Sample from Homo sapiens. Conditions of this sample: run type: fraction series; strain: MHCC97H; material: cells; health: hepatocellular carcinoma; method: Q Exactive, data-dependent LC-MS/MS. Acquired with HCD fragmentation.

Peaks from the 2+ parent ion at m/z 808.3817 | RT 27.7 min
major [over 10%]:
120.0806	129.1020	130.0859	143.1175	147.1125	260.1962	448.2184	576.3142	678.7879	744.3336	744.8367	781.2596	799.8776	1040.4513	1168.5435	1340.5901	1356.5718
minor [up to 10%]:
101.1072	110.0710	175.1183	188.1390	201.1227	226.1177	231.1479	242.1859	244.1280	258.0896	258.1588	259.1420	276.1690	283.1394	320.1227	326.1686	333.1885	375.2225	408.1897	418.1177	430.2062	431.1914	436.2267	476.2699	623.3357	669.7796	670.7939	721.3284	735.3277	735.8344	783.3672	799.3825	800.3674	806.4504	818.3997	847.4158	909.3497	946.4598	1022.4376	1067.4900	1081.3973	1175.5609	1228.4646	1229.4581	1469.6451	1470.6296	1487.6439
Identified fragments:
y1-H2O	129.1020
y2	260.1962
y8	1040.4513
y1	147.1125
b4	448.2184
b5	576.3142
b11(2+)	678.7879
int. PC[Carbamidomethyl]C[Carbamidomethyl]FTD	781.2596
y1-NH3	130.0859
b11	1356.5718
y9	1168.5435
y11	1340.5901
y12(2+) M+1	744.8367
immonium F	120.0806
parent-NH3(2+)	799.8776
y12(2+)	744.3336
y11(2+)	670.7939
b2	276.1690
y3	375.2225
y4	476.2699
y8-H2O	1022.4376
a1	101.1072
b12(2+) M+1	735.8344
y2-H2O	242.1859
b12	1469.6451
b12(2+)	735.3277
parent-H2O(2+)	799.3825
y5	623.3357
y12	1487.6439
b4-NH3	431.1914
b11-H2O(2+)	669.7796
int. PC[Carbamidomethyl]C[Carbamidomethyl]	418.1177
y6	783.3672
int. DK	244.1280
int. FGD	320.1227
b2-H2O	258.1588
b4-H2O	430.2062
int. PC[Carbamidomethyl]	258.0896
y12-NH3	1470.6296
b3	333.1885
b7-H2O(2+)	408.1897
b2-NH3	259.1420
Putative IDs:
1. KFGDKPC[Carbamidomethyl]C[Carbamidomethyl]FTDLK (almost certain, 99%)
Mods: carbamidomethylation on C7 and carbamidomethylation on C8 | Theoretical neutral mass: 1614.7534 Da | Error: -2.8 ppm | Explained intensity: 84% | Residues the ladder does not order: P6-C7